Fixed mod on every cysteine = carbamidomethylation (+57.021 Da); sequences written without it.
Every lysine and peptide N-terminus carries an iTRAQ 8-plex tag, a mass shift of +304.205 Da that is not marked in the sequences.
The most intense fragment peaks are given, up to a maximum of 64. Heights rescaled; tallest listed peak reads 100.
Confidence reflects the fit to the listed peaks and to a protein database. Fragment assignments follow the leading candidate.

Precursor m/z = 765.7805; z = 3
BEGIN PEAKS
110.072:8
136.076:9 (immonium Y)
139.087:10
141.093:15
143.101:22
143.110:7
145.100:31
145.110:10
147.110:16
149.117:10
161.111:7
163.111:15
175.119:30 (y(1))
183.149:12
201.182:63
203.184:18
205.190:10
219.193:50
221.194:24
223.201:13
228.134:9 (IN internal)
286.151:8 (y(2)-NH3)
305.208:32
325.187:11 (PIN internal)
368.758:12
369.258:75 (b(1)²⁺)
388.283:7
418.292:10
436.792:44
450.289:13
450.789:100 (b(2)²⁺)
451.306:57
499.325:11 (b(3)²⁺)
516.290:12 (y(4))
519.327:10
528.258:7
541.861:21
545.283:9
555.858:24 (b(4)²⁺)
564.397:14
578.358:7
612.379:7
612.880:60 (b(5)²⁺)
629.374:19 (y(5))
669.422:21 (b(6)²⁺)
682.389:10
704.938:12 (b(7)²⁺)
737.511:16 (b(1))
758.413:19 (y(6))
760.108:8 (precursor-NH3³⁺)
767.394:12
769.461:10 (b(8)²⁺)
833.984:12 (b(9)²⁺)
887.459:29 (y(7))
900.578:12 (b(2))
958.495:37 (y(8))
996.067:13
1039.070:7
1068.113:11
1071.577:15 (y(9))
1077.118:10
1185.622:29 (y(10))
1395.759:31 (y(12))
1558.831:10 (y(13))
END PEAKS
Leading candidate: KYPINLAEEINVQR (confidence 0.99)
Precursor mass error: -0.5 ppm | Intensity explained: 49% | Precursor neutral mass: 2294.320 Da | Specificity: one end was not made by the enzyme | Order not fixed by the main ion series: N11-Q13

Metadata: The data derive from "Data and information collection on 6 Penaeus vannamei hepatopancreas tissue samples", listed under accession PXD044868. This sample is of Penaeus vannamei origin. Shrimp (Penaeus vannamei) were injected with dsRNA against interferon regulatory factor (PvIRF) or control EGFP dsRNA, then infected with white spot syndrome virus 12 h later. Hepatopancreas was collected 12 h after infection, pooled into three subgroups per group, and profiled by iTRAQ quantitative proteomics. Experimental condition: material: hepatopancreas; treatment: white spot syndrome virus infection; time: 12 h post infection. Enzyme: trypsin. Recorded on Q Exactive HF.